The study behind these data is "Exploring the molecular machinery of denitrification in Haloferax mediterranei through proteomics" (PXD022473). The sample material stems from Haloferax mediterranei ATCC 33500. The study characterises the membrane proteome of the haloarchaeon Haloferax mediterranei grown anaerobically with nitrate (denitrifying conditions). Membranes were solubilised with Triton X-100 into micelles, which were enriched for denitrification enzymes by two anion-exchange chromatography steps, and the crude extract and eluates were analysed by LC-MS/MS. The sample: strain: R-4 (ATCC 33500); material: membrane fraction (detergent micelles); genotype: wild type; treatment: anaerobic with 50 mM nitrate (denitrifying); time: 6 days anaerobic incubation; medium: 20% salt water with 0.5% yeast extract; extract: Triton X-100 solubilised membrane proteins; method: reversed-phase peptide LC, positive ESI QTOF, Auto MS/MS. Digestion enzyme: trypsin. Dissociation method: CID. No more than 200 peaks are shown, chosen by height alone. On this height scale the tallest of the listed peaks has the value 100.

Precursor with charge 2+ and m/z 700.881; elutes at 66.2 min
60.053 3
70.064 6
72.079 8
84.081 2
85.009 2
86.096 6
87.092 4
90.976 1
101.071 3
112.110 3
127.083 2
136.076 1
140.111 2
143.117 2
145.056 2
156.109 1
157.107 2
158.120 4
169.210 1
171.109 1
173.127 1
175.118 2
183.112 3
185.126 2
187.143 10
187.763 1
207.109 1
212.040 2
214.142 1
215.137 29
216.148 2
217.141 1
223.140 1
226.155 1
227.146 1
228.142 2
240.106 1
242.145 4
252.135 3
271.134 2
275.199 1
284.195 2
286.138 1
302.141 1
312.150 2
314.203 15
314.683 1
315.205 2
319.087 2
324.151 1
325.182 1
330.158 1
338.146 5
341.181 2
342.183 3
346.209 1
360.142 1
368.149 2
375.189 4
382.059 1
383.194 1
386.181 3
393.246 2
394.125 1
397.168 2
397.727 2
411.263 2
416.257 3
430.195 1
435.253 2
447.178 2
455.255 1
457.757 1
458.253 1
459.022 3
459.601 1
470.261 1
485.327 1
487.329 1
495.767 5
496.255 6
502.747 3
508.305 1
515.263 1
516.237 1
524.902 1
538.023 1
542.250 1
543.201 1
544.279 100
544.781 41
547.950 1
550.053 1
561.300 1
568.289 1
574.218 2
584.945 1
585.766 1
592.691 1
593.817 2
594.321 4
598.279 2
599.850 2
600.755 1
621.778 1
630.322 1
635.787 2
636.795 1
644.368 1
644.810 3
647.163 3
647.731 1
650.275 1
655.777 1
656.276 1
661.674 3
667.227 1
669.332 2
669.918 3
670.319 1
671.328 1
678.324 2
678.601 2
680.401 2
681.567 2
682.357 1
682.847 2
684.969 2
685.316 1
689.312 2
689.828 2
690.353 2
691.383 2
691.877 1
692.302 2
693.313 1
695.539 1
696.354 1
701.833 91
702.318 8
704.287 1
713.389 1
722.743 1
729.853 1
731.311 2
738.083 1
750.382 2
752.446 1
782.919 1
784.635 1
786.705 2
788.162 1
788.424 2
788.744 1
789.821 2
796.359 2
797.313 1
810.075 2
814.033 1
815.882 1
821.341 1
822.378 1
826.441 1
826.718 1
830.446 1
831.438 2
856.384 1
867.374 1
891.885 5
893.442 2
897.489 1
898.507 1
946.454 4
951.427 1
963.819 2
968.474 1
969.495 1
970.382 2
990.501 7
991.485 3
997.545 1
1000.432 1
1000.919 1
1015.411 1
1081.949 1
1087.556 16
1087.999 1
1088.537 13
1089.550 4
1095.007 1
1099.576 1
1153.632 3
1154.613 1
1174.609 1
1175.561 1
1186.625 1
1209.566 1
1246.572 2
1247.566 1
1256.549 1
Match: TLVPPSDFQQLR
Estimated probability: 0.99
Modified residues: none
Formula: C63H101N17O19
Calculated mass: 1399.7460 Da
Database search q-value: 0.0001
Taxon: Haloferax mediterranei
Assigned peaks: 70.064 Imm-P; 72.079 Imm-V; 86.096 Imm-L/I; 101.071 Imm-Q; 157.107 y1-H2O; 175.118 y1; 187.143 a2; 215.137 b2; 314.203 b3; 315.205 b3 isotope; 393.246 b4-H2O; 397.168 int PPSD; 411.263 b4; 416.257 y3; 508.305 b5; 544.279 y9++; 544.781 y9++ isotope; 593.817 y10++; 691.383 y5; 893.442 y7; 968.474 b9-NH3; 990.501 y8; 1087.556 y9; 1186.625 y10